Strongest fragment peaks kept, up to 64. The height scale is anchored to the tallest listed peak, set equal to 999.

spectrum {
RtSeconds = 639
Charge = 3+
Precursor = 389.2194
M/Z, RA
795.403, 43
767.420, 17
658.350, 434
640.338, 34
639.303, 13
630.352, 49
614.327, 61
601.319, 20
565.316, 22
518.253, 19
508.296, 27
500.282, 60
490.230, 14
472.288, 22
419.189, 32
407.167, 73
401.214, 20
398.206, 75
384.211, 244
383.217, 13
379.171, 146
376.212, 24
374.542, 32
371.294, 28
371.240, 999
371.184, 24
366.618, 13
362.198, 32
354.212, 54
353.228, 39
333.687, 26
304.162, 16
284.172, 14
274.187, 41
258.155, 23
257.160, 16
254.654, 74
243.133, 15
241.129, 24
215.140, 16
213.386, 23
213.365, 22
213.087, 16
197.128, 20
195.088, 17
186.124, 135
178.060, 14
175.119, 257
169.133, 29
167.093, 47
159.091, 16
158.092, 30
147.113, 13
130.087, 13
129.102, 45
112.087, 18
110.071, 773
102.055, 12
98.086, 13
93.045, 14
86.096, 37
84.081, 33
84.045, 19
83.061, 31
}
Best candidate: TRIETGHPVR - confident, 99%
Monoisotopic mass: 1164.6364 Da
Bonds covered: 8 of 9
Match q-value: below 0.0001
Measured neutral mass: 1164.636 Da
Order taken from the database: T1-R2
Fragment annotation:
imm(E-H2O): 84.05
imm(L/I): 86.10
imm(E): 102.06
imm(H): 110.07
imm(R-NH3): 112.09
y1-NH3: 158.09
internal-GH-CO: 167.09
internal-PV-CO: 169.13
y1: 175.12
b3++: 186.12
internal-GH: 195.09
internal-PV: 197.13
internal-IE-CO: 215.14
b2-NH3: 241.13
internal-IE: 243.13
y4++: 254.65
y2-NH3: 257.16
b2: 258.16
y2: 274.19
y6++: 333.69
b3-H2O: 353.23
b3-NH3: 354.21
b3: 371.24
prec-H2O+++: 383.22
b7++: 398.21
a4: 472.29
b4: 500.28
y4: 508.30
y5: 565.32
a6: 630.35
b6-H2O: 640.34
b6: 658.35
b7: 795.40

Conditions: Taxon: Maribacter sp. MAR_2009_72. The sample: strain: MAR_2009_72 (DSM 29384); material: cells; medium: HaHa_100V with 0.3 g/L casamino acids; treatment: galactose; dose: 2 g/L; time: harvest at OD600 0.25. Cleaved with trypsin. The spectra come from Q Exactive HF, and fragmentation was by HCD.